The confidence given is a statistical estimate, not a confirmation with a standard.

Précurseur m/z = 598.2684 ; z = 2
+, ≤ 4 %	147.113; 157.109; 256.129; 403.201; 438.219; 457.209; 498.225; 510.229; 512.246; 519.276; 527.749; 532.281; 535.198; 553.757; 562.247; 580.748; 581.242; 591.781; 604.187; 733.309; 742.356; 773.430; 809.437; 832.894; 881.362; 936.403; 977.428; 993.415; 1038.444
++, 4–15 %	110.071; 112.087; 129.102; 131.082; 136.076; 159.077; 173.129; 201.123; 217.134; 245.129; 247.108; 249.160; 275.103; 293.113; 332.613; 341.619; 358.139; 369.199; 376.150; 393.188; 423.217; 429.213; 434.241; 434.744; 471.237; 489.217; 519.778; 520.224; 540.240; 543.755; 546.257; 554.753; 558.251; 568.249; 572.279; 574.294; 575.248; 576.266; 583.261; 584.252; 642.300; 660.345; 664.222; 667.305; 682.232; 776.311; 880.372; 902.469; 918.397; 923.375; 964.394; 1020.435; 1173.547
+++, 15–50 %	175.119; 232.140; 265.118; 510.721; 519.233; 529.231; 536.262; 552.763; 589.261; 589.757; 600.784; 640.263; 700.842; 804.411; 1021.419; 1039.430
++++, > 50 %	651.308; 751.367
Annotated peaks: 175.119 [y1], 232.140 [y2], 369.199 [y3], 529.231 [y4], 519.233 [y8^2], 554.753 [y9^2], 159.077 [b2], 256.129 [b3], 403.201 [b4], 667.305 [b6], 964.394 [b8], 1021.419 [b9], 157.109 [y1-H2O], 776.311 [y6-NH3], 923.375 [y7-NH3], 1020.435 [y8-NH3], 510.229 [y8-H2O^2], 510.721 [y8-NH3^2], 131.082 [a2], 936.403 [a8], 589.261 [prec-H2O^2], 589.757 [prec-NH3^2], 110.071 [imm(H)], 112.087 [imm(R-NH3)]
Rank 1: SAPFIEC(cam)HGR with a sodium ion in place of a proton (+21.982 Da) (unlocalised), fairly high, 90%
Observed mass: 1194.522 Da

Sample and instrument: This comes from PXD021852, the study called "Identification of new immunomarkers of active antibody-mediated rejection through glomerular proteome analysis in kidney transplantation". Taxonomy: Homo sapiens. Sample details: material: laser-microdissected glomeruli from FFPE kidney allograft biopsy. The peptides come from proteins digested with trypsin. Acquisition instrument: Orbitrap Fusion Lumos.